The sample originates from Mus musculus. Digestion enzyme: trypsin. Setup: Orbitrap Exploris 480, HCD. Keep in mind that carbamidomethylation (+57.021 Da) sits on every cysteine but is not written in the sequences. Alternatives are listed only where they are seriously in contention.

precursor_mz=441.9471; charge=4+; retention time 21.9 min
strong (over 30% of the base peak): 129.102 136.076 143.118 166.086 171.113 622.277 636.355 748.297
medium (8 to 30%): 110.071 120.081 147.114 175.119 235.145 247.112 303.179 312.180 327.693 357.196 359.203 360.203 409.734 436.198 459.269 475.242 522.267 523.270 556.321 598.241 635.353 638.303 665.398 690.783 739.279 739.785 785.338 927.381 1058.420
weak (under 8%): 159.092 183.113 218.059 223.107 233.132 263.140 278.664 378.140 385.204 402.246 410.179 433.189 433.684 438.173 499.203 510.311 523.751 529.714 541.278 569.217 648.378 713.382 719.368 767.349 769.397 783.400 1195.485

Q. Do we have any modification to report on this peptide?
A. Yes - deamidation on N4.

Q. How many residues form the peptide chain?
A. The peptide is 14 residues long.

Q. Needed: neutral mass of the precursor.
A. By the relation M = (m/z − 1.00728) × 4, M is 1763.759 Da.

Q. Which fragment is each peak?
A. 110.071 = imm H, 136.076 = imm Y, 143.118 = a_2, 171.113 = b_2, 175.119 = y_1, 312.180 = y_2, 438.173 = int. N[+0.9840]GQH, 475.242 = y_3, 499.203 = y_11^3+, 529.714 = y_7^2+, 598.241 = y_8^2+, 638.303 = y_4, 690.783 = y_10^2+, 739.785 = y_11-NH3^2+, 748.297 = y_11^2+, 767.349 = y_5, 927.381 = y_6, 1058.420 = y_7, 1195.485 = y_8

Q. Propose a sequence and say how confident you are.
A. VAVN[+0.9840]GQHMCEYYHR
P(correct): 99%

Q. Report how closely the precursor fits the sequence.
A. The theoretical m/z is 441.9450, which gives an error of +4.8 ppm.

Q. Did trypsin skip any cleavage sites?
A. There are none.

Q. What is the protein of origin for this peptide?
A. Galectin-9 (Lgals9, O08573), residues 317 to 330.